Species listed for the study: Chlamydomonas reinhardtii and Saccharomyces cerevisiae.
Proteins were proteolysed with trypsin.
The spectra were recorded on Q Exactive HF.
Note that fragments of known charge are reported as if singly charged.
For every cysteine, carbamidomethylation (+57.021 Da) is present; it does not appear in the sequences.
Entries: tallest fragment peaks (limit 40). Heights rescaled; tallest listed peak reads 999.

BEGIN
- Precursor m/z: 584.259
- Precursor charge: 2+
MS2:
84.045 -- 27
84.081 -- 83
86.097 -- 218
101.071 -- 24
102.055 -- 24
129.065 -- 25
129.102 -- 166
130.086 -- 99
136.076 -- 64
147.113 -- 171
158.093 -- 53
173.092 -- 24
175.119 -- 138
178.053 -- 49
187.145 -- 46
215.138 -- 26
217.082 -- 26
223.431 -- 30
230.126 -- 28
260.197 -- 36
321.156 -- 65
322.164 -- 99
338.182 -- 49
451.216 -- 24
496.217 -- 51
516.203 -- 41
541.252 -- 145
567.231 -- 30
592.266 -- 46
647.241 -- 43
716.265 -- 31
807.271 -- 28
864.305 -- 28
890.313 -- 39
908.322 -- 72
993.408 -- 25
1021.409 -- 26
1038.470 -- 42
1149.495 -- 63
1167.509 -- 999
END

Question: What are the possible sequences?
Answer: ERDDMCTLK [confident, 99%]

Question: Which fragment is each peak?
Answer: 147.113 (y1); 260.197 (y2); 1038.470 (y8); 516.203 (b4); 647.241 (b5); 807.271 (b6); 908.322 (b7); 1021.409 (b8); 129.102 (y1-H2O); 130.086 (y1-NH3); 890.313 (b7-H2O); 102.055 (a1); 993.408 (a8); 1167.509 (precursor); 84.045 (imm. E-H2O); 84.081 (imm. K-NH3); 86.097 (imm. L/I)

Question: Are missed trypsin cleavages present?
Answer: 1: after R2.

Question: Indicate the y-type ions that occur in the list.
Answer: y1, y2 and y8.

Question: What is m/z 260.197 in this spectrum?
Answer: m/z 260.197: y2, the last 2 residues (LK), charge 1+.

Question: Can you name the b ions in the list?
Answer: b4, b5, b6, b7 and b8.